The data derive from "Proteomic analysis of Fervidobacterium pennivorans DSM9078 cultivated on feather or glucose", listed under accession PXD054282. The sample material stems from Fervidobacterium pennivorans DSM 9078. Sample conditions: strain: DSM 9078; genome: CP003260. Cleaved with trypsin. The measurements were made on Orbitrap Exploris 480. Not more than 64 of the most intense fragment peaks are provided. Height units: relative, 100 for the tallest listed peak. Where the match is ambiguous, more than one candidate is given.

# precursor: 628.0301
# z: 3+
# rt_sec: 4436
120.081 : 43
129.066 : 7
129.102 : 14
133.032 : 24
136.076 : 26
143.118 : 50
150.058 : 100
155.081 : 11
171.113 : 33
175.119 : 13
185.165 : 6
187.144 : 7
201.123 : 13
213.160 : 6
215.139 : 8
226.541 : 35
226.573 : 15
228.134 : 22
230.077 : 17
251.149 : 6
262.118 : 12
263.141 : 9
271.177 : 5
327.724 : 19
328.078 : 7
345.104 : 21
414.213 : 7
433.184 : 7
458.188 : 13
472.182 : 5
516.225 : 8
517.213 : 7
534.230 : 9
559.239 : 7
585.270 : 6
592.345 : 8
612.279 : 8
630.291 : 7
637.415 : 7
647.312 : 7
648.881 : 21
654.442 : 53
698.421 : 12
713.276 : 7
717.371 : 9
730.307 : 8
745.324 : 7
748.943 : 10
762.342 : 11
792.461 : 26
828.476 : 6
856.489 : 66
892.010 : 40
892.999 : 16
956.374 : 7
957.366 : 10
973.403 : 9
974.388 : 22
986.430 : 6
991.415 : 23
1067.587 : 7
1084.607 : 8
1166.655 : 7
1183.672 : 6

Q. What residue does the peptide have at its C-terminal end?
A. The residue is arginine (R).

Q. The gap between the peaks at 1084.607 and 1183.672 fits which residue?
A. Observed 99.065, residue mass 99.068, matched to valine (V).

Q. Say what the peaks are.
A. 175.119 (y1), 654.442 (y5), 327.724 (y5^2), 1084.607 (y9), 1183.672 (y10), 592.345 (y10^2), 648.881 (y11^2), 698.421 (y12^2), 748.943 (y13^2), 792.461 (y14^2), 856.489 (y16^2), 892.010 (y17^2), 171.113 (b2), 228.134 (b3), 271.177 (y2-NH3), 637.415 (y5-NH3), 1067.587 (y9-NH3), 1166.655 (y10-NH3), 143.118 (a2)

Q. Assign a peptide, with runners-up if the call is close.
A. VAGASTVIVSEVDPLRIR
Confidence: 99%

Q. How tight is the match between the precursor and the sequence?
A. The expected m/z is 628.0301, making the error +0.1 ppm.

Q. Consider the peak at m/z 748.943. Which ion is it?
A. The signal at m/z 748.943 corresponds to y13^2, namely the last 13 residues (TVIVSEVDPLRIR), charge 2+.